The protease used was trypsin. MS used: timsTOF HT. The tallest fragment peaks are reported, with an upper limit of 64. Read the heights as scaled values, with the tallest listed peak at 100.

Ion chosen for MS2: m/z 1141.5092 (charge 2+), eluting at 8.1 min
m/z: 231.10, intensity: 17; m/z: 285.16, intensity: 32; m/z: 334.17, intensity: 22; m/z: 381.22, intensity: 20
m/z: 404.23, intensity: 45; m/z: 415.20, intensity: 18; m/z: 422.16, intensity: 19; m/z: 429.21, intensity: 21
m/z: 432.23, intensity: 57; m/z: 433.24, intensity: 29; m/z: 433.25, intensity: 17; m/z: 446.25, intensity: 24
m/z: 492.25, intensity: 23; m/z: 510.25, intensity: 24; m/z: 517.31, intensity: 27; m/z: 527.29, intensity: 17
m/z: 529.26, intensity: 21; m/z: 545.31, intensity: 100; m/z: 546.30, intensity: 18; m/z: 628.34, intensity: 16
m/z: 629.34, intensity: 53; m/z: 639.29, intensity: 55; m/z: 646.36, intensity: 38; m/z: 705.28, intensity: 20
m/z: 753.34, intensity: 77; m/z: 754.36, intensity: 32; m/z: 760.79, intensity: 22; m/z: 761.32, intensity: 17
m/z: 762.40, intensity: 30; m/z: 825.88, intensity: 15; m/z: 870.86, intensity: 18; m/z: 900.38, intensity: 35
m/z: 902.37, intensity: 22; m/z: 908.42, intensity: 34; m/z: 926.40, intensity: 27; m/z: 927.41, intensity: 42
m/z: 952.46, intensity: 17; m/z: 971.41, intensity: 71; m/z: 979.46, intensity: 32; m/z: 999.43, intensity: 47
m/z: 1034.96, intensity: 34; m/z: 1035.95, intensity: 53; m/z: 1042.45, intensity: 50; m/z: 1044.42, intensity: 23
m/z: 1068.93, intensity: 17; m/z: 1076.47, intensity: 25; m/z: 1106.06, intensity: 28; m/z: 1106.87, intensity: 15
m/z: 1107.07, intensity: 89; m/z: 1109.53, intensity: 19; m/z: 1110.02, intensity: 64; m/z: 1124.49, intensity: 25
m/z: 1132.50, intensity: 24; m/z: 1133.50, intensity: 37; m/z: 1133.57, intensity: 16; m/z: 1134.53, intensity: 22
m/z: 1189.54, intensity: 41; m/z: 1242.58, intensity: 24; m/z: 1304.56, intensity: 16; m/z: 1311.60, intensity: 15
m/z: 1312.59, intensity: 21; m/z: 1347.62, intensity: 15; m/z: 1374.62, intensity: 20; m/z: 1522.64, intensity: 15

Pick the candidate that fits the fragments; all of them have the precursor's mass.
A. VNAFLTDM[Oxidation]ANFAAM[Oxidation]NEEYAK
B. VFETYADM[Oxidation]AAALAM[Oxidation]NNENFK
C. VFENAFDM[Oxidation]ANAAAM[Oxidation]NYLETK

Answer: A

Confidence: 99%
Explained peaks: 285.16 b3; 381.22 y3; 415.20 b4-NH3; 432.23 b4; 492.25 y4-H2O; 510.25 y4; 517.31 a5; 527.29 b5-H2O; 545.31 b5; 628.34 b6-H2O; 629.34 b6-NH3; 639.29 y5; 646.36 b6; 753.34 y6; 761.32 y13++; 900.38 y7; 908.42 b8; 971.41 y8; 979.46 b9; 999.43 y17++; 1034.96 y18++; 1042.45 y9; 1076.47 b10-NH3; 1132.50 precursor-H2O++; 1189.54 y10; 1311.60 b12; 1374.62 y12